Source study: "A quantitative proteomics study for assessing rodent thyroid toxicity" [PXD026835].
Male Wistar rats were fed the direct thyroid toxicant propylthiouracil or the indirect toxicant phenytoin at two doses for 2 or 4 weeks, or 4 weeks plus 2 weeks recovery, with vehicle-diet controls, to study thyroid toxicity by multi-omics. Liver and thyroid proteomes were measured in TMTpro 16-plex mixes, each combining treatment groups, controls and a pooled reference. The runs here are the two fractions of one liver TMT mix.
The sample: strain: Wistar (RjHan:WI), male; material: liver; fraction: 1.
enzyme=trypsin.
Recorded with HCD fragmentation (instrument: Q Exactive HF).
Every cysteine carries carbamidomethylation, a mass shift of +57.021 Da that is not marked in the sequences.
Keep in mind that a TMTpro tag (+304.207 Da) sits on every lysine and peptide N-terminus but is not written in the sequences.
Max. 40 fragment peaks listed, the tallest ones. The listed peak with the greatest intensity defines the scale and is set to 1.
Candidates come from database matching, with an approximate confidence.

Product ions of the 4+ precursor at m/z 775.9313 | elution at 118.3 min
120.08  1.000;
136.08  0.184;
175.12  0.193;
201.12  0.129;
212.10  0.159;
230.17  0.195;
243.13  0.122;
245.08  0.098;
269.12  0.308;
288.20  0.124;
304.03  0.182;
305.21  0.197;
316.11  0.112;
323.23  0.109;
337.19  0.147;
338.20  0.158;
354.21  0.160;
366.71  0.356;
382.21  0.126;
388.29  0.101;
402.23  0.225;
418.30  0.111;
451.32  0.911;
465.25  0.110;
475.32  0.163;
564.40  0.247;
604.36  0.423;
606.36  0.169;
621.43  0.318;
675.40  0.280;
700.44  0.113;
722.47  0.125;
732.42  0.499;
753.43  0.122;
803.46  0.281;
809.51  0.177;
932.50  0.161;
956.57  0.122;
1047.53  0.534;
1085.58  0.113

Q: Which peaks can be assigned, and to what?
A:
| m/z | ion |
|---|---|
| 451.32 | y1+ |
| 564.40 | y2+ |
| 621.43 | y3+ |
| 722.47 | y4+ |
| 809.51 | y5+ |
| 956.57 | y6+ |
| 475.32 | b2+ |
| 604.36 | b3+ |
| 675.40 | b4+ |
| 732.42 | b5+ |
| 803.46 | b6+ |
| 932.50 | b7+ |
| 1047.53 | b8+ |
| 212.10 | internal PN |
| 243.13 | internal IE |
| 245.08 | internal ED |
| 269.12 | internal PNG |
| 316.11 | internal AED |
| 382.21 | internal LPNG |
| 120.08 | immonium F |
| 305.21 | cleaved tag |

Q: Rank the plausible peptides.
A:
1) GIEAGAEDLEILPNGLTFFSTGLK | very high

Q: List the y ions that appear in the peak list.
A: y1, y2, y3, y4, y5 and y6.